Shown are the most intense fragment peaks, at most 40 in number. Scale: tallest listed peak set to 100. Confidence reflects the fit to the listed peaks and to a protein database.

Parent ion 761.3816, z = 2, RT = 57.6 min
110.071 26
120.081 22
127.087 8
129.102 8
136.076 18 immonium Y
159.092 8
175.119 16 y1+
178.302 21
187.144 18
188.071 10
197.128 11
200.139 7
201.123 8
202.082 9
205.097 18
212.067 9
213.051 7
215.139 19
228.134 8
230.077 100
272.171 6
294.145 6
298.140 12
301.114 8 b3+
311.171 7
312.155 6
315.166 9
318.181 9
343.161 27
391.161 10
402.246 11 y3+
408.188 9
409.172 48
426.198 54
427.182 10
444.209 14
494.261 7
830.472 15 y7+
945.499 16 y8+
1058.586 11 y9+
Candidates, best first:
1. ADNYLN[Deamidated]SLIDNIR (90%)
Mods: deamidation on N6
Molecular formula: C65H104N18O24
Error: +1.0 ppm
Bond coverage: 6 of 12
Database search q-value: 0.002
Order taken from the database: A1-N3, S7-D10, N11-I12

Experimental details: Derived from Scylla paramamosain. Digestion was done with trypsin. The instrument was Orbitrap Fusion Lumos, and the fragmentation method was HCD.